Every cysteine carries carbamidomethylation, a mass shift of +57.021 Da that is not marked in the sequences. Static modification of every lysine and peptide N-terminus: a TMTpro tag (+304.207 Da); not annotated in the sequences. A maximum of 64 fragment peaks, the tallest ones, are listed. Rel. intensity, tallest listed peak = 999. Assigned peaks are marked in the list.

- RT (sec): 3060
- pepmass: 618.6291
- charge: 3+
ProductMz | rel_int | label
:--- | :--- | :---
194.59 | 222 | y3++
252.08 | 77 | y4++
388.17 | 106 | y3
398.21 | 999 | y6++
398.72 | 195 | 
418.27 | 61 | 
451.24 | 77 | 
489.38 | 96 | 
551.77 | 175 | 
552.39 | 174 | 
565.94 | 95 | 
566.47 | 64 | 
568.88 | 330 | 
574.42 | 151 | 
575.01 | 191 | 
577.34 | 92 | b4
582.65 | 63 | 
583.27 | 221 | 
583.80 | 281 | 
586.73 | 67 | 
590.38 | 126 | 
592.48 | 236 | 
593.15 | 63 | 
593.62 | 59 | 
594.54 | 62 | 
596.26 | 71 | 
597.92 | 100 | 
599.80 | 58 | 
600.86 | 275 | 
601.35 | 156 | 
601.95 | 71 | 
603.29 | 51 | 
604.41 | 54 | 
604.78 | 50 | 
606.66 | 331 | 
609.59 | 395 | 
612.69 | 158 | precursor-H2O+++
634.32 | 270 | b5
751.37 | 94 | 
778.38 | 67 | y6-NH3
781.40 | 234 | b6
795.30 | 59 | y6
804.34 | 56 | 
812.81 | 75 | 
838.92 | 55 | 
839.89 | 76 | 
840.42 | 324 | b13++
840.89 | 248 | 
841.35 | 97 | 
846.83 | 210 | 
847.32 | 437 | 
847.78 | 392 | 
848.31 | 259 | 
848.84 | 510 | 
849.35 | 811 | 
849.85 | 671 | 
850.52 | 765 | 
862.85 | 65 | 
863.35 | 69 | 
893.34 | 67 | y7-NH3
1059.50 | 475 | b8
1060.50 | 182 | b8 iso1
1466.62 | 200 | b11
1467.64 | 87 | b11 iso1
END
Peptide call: SGGAGFYDYEDGRR - near certain, 99%
Molecular formula: C74[13C]7H117N21[15N]2O27; Calculated monoisotopic mass: 1852.8665 Da; Mass error: -0.5 ppm; From protein: Enoyl-CoA hydratase [isoleucine degradation] (KY5_7098, A0A291QKS7); Location: 595-608; Species: Streptomyces formicae; Residues the ladder does not order: S1-A4, Y7-D8, Y9-E10, G12-R13

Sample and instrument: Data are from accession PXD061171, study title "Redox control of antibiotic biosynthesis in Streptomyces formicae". Organism: Streptomyces formicae. Recorded for this sample: material: whole-cell biomass; medium: SFM agar; time: 5 days growth. Proteins were cut into peptides with trypsin. Spectra were acquired by CID fragmentation; the instrument was Orbitrap Eclipse. Fragment tolerance: 0.5 m/z.